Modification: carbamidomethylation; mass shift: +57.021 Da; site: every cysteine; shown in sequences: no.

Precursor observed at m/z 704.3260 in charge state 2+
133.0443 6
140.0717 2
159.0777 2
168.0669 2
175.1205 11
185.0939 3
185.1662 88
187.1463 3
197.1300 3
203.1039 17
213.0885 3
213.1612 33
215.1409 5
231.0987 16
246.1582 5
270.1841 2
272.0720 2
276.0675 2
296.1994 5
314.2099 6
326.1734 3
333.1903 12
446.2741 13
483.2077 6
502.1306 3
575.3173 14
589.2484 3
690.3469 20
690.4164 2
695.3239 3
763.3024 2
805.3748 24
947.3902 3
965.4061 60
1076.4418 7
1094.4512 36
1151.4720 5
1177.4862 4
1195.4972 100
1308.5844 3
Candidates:
1. VITECDDEISAR [confident, 99%]
PTMs: only the fixed ones
Theoretical neutral mass: 1406.6348 Da
Mass error: +1.9 ppm
Intensity explained: 95%
Backbone bonds with an ion: 11 of 11
From protein: ubiquitinyl hydrolase 1 (LOC113492721, A0A7E5VD15)
Residues: 784-795
Identified fragments: 1195.4972 [y10+]; 185.1662 [a2+]; 965.4061 [y8+]; 1094.4512 [y9+]; 213.1612 [b2+]; 805.3748 [y7+]; 690.3469 [y6+]; 203.1039 [internal TE-CO]; 231.0987 [internal TE]; 575.3173 [y5+]; 446.2741 [y4+]; 333.1903 [y3+]; 175.1205 [y1+]; 1076.4418 [y9-H2O+]; 314.2099 [b3+]; 133.0443 [C(cam) immonium]; 483.2077 [y8++]; 215.1409 [internal IT]; 296.1994 [b3-H2O+]; 246.1582 [y2+]; 1177.4862 [y10-H2O+]; 1308.5844 [y11+]; 947.3902 [y8-H2O+]; 213.0885 [internal TE-H2O]; 187.1463 [internal IT-CO]; 197.1300 [internal IT-H2O]; 695.3239 [prec-H2O++]; 589.2484 [y10-H2O++]; 276.0675 [internal CD]; 159.0777 [internal SA]

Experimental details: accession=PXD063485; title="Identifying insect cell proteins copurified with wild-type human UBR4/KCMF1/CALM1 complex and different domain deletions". The sample analysed here came from Trichoplusia ni. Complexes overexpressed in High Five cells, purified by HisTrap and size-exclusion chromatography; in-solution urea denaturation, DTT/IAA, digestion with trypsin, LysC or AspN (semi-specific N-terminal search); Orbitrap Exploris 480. Sample conditions: strain: High Five cells; material: purified recombinant human UBR4/KCMF1/CALM1 complex with copurified insect proteins; extract: HisTrap affinity and size-exclusion purification. Protein digestion was performed with trypsin. Which instrument and fragmentation? Orbitrap Exploris 480 and HCD.